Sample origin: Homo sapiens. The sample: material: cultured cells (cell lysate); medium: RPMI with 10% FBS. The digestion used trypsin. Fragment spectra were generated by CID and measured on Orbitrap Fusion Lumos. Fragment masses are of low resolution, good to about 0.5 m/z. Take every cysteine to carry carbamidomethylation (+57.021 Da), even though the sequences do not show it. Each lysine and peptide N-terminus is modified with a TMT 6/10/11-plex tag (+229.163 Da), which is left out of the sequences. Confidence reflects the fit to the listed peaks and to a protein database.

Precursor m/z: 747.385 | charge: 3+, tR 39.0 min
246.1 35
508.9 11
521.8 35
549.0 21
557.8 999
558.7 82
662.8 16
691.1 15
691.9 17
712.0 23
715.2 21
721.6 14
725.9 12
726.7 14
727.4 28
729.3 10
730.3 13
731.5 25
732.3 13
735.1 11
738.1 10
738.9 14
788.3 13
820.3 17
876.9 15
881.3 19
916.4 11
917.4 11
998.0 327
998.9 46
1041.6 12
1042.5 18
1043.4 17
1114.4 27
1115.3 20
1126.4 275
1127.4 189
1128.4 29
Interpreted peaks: y2 = 246.1, b7(2+) = 557.8, b15(2+) = 998.0, b7 = 1114.4, b7 13C = 1115.3, y10 = 1126.4, y10 13C = 1127.4
Peptide: YYRESADPLGAWLQDAR - 0.99
Modified residues: only the fixed ones | Elemental formula: C98[13C]4H151N26[15N]O30 | Matched intensity: 75% | Cleavages seen: 2 of 16 | Taxon: Homo sapiens | Measured neutral mass: 2239.133 Da | Order not shown by the fragments: Y1-D7, P8-D15, A16-R17